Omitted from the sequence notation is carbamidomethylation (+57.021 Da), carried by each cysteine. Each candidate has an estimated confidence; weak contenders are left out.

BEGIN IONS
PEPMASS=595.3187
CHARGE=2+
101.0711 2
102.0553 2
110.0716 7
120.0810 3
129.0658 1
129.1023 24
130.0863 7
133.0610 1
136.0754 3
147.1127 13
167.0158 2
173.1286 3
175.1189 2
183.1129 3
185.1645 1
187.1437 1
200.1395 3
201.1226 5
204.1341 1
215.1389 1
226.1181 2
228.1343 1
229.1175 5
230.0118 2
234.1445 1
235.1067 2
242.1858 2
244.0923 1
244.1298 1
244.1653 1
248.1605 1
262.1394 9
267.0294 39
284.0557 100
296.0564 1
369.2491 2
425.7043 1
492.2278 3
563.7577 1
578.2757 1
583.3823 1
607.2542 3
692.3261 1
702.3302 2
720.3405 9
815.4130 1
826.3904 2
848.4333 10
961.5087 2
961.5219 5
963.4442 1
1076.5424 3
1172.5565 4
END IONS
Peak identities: 147.1127 is y1+ +K | 262.1394 is y2+ +D | 492.2278 is y4+ +TE | 607.2542 is y5+ +D | 720.3405 is y6+ +L | 848.4333 is y7+ +K | 961.5219 is y8+ +I | 1076.5424 is y9+ +D | 229.1175 is b2+ +LD | 583.3823 is b5+ +IKL | 129.1023 is y1-H2O+ | 130.0863 is y1-NH3+ | 244.1298 is y2-H2O+ | 702.3302 is y6-H2O+ | 201.1226 is a2+ | 102.0553 is imm. E
Proposed peptide: LDIKLDTEDK
Conf.: near certain, 99%
Theoretical neutral mass: 1188.6238 Da
Precursor mass error: -0.8 ppm
Share of listed intensity explained: 34%
Organism: Danio rerio
Precursor neutral mass: 1188.623 Da
Order taken from the database: T7-E8

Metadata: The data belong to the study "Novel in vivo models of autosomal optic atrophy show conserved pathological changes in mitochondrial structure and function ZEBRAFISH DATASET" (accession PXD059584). The analysed material came from Danio rerio. Sample details: material: larval heads. Digested with trypsin. The mass spectrometer was Q Exactive. Fragments with a clear isotope pattern were recalculated as singly charged ions.